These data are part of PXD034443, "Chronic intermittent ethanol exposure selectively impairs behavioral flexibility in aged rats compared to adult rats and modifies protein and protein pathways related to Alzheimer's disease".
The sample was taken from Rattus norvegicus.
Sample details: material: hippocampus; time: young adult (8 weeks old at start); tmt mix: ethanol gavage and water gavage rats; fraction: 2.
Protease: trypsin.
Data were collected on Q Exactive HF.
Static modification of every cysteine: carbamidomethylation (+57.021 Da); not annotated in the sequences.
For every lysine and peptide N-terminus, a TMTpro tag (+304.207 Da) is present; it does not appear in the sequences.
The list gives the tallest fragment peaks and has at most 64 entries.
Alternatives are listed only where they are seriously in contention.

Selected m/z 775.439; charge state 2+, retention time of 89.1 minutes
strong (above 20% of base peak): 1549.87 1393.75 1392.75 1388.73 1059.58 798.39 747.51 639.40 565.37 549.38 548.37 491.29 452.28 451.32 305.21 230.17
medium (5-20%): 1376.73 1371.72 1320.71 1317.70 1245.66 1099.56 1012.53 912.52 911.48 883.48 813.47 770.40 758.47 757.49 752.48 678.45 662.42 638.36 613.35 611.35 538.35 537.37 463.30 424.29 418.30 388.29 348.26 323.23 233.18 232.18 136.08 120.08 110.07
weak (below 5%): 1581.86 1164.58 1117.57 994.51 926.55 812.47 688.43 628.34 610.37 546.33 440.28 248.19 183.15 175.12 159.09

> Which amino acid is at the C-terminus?
Lysine, written K.

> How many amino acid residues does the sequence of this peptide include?
Peptide length = 7 residues.

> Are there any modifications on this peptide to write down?
No reportable modification.

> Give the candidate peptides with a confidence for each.
WFCLTSK
Match confidence: near certain
Not ruled out: none found

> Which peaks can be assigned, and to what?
{"F immonium": 120.08, "W immonium": 159.09, "whole tag": 305.21, "y1": 451.32, "a1": 463.30, "b1": 491.29, "y2": 538.35, "a2": 610.37, "b2": 638.36, "y3": 639.40, "y4": 752.48, "a3": 770.40, "b3": 798.39, "a4": 883.48, "b4": 911.48, "y5": 912.52, "b5-H2O": 994.51, "b5": 1012.53, "y6": 1059.58, "b6": 1099.56, "parent": 1549.87}

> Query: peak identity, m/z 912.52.
m/z 912.52 represents y5, namely the last 5 residues (CLTSK), charge 1+.

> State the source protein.
Ras GTPase-activating protein 2 (Rasa2, Q63713), residues 629 to 635.

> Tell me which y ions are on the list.
y1, y2, y3, y4, y5 and y6.